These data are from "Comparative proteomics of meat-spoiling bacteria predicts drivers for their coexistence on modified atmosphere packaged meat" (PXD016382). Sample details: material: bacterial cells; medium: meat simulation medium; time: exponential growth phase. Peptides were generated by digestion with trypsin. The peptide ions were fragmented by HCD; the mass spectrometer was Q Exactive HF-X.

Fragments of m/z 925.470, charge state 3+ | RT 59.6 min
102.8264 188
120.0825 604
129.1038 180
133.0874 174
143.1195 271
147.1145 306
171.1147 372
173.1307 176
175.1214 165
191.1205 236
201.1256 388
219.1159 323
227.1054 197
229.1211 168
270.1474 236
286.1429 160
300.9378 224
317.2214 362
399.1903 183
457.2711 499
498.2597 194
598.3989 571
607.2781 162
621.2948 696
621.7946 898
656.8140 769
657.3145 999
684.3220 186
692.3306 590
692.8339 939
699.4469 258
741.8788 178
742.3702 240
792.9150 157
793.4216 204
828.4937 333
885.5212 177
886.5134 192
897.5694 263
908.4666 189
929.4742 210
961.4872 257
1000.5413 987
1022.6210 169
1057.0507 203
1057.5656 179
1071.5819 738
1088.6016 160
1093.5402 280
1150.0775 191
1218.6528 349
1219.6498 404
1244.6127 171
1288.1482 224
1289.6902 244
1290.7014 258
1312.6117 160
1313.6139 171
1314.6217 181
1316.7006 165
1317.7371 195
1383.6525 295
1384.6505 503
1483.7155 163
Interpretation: ISSSTLNDVIM[Oxidation]DAIAINPTPSDN[Deamidated]GRR (35%); alternatively ISSSTLNDVIM[Oxidation]DAIAIN[Deamidated]PTPSDNGRR (5%); alternatively something else (60%)
Observed mass: 2773.388 Da
Identified fragments for the first candidate: 173.13: a2, 175.12: y1, 201.13: b2, 270.15: b3-H2O, 741.88: y14^2, 929.47: y17^2, 1093.54: y20^2, 1150.08: y21^2